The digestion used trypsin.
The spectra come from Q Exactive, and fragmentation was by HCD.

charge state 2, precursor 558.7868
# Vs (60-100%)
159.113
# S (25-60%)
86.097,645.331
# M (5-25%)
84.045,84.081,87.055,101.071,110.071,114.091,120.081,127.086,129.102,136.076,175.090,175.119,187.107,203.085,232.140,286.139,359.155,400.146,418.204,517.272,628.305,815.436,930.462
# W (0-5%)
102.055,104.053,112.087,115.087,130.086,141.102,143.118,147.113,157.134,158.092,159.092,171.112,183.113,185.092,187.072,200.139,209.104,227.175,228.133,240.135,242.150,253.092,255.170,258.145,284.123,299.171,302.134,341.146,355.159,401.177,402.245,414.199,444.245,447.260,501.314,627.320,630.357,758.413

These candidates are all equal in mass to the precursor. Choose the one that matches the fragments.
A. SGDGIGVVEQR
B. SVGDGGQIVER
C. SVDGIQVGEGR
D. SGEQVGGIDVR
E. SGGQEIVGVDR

Option C: SVDGIQVGEGR. The b and y ion matches total 2 for A, 5 for B, 11 for C, 1 for D and 1 for E.

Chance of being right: 99%
Annotated peaks: 84.05 is imm E-H2O | 86.10 is imm L/I | 101.07 is imm Q | 102.06 is imm E | 112.09 is imm R-NH3 | 143.12 is int(GI-CO) | 158.09 is y1-NH3 | 159.11 is a2 | 171.11 is int(GI) | 175.12 is y1 | 187.07 is int(GE) | 187.11 is b2 | 200.14 is int(QV-CO) | 228.13 is int(QV) | 232.14 is y2 | 242.15 is int(IQ) | 284.12 is b3-H2O | 286.14 is int(DGI) | 299.17 is int(GIQ) | 302.13 is b3 | 341.15 is b4-H2O | 359.16 is b4 | 401.18 is y4-NH3 | 414.20 is int(DGIQ) | 418.20 is y4 | 517.27 is y5 | 627.32 is y6-H2O | 628.31 is y6-NH3 | 645.33 is y6 | 758.41 is y7 | 815.44 is y8 | 930.46 is y9